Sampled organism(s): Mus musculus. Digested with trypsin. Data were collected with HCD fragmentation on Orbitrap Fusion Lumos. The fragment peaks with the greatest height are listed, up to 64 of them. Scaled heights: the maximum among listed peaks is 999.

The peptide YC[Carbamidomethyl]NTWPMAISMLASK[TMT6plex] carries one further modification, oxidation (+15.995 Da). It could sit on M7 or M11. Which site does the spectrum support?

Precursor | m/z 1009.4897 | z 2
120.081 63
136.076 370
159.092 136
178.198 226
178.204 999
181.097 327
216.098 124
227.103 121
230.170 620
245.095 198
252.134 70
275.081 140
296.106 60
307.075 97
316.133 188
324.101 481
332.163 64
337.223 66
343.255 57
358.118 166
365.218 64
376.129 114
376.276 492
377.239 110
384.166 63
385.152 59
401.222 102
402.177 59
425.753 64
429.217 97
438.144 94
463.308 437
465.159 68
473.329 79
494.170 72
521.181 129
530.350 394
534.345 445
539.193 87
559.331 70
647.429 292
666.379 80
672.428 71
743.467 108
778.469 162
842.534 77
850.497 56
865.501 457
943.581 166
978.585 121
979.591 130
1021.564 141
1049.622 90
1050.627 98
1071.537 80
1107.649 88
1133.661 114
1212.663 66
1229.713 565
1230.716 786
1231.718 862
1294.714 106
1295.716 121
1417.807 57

M7 accounts for y5 at 778.469, y6 at 865.501 and y7 at 978.585, which M11 cannot do. The site turns out to be M7: YC[Carbamidomethyl]NTWPM[Oxidation]AISMLASK[TMT6plex].

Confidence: fairly high
Annotated peaks:
136.076: imm Y
159.092: imm W
230.170: cleaved tag
296.106: a2
316.133: internal-PM[Oxidation]A
324.101: b2
332.163: internal-M[Oxidation]AI
358.118: internal-C[Carbamidomethyl]NT-H2O
376.129: internal-C[Carbamidomethyl]NT
376.276: y1
384.166: internal-NTW-H2O
402.177: internal-NTW
429.217: internal-PM[Oxidation]AI
438.144: b3
463.308: y2
521.181: b4-H2O
534.345: y3
539.193: b4
647.429: y4
778.469: y5
865.501: y6
978.585: y7
979.591: y7 isotope
1049.622: y8
1050.627: y8 isotope
1229.713: y10-CH4SO
1230.716: y10-CH4SO isotope
1231.718: y10-CH4SO 2nd isotope